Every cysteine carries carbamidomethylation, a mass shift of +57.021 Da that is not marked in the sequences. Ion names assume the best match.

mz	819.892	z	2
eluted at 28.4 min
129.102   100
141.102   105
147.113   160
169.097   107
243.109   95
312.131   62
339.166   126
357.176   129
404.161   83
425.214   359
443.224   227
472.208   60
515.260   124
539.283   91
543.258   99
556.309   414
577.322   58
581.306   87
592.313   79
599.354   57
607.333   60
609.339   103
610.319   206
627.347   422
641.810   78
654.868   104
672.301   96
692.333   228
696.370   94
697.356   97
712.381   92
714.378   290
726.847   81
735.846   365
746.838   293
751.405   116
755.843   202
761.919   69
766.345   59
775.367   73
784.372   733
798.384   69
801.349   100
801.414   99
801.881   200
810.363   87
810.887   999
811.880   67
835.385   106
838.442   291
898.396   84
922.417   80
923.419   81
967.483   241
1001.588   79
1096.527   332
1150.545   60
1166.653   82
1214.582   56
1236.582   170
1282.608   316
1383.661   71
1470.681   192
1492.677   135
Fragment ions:
  129.102 y1-H2O
  141.102 a2
  147.113 y1
  169.097 b2
  339.166 b4-H2O
  357.176 b4
  515.260 a5
  543.258 b5
  581.306 y4
  641.810 y10²⁺
  672.301 b6
  692.333 y11²⁺
  726.847 y12-H2O²⁺
  735.846 y12²⁺
  746.838 b13²⁺
  751.405 y6
  775.367 y13-H2O²⁺
  784.372 y13²⁺
  801.349 b7
  810.887 precursor-H2O²⁺
  838.442 y7
  967.483 y8
  1096.527 y9
  1214.582 b11
  1282.608 y10
  1383.661 y11
  1470.681 y12
  1492.677 b13
Match: APSTWEESGLRYDK, 99%
Modified residues: none
Bond coverage: 11 of 13
Precursor neutral mass: 1637.769 Da

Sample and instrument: Recorded for this sample: run type: standard. Dissociation method: HCD. Material: synthetic peptides.